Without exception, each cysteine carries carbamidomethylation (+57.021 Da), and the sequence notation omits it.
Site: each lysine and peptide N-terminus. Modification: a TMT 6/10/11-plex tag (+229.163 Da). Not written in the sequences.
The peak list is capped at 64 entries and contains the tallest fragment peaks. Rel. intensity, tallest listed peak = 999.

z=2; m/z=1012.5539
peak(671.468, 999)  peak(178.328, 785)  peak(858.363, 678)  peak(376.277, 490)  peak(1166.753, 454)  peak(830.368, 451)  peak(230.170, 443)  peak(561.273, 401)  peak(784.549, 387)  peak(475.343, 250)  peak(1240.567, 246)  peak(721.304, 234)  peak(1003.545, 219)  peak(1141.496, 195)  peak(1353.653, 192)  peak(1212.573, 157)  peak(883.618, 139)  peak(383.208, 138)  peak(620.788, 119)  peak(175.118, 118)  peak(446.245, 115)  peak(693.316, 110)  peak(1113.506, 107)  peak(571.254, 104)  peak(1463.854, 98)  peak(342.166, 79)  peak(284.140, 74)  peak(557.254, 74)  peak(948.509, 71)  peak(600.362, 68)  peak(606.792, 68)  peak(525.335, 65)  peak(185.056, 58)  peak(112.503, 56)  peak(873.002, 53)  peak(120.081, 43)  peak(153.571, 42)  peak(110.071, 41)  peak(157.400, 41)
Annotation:
- 110.07: Imm-H
- 230.17: intact tag
- 284.14: int(PW)
- 376.28: y1
- 383.21: int(PWV)
- 446.25: b2
- 475.34: y2
- 561.27: b3
- 571.25: b7^2
- 620.79: b8^2
- 671.47: y4
- 721.30: b4
- 784.55: y5
- 830.37: a5
- 858.36: b5
- 883.62: y6
- 1003.55: prec-H2O^2
- 1113.51: a7
- 1141.50: b7
- 1166.75: y8
- 1212.57: a8
- 1240.57: b8
- 1353.65: b9
- 1463.85: y10
Leading candidate: TDDCHPWVLPVVK
Est. probability: 99%
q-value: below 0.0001
Organism: Homo sapiens
Order not fixed by the main ion series: T1-D2, P6-W7, P10-V11

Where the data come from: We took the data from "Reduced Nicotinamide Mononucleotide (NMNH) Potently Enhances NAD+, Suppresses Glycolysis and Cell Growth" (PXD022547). The analysed material came from Homo sapiens. The sample: material: cultured cells. Proteolysis: trypsin. Setup: Orbitrap Fusion Lumos, HCD.